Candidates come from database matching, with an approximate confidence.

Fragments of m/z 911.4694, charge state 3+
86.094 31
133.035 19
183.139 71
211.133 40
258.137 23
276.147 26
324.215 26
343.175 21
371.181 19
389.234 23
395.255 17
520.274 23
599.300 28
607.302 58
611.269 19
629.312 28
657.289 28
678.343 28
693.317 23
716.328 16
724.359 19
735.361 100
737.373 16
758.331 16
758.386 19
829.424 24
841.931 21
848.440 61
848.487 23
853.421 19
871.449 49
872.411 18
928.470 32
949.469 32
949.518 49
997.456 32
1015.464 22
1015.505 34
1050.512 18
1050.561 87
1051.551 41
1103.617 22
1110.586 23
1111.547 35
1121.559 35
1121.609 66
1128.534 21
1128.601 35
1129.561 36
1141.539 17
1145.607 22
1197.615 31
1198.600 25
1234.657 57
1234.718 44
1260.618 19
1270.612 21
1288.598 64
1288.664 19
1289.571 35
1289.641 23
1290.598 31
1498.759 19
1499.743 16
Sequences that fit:
1. FGLSDHTIGSLC[+57.0215]PILATTLGASMIEK (prob. 0.99)
Error: -2.2 ppm | Explained intensity: 47% | Bonds covered: 18 of 25 | Source protein: Pseudaminic acid synthase (pseI, O24980) | Species: Helicobacter pylori | Order not fixed by the main ion series: F1-H6, I8-G9, E25-K26
Matched peaks: y7 = 735.361 | y10 = 1050.561 | y11 = 1121.609 | b12 = 1288.598 | y8 = 848.440 | y5 = 607.302 | y12 = 1234.657 | y9 = 949.518 | b9 = 928.470 | b10-H2O = 997.456 | Imm-L/I = 86.094 | y6 = 678.343 | b6 = 657.289 | y2 = 276.147 | y2-H2O = 258.137 | y3 = 389.234 | y4 = 520.274 | b13++ = 693.317 | b10 = 1015.464 | b12-H2O = 1270.612 | b16++ = 841.931 | b11 = 1128.534 | b8-H2O = 853.421 | b14 = 1498.759 | b7 = 758.331

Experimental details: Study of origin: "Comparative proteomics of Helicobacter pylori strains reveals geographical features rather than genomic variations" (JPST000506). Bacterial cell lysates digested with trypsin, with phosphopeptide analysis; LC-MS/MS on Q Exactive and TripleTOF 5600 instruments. Recorded for this sample: organism: Helicobacter pylori. Digestion: trypsin.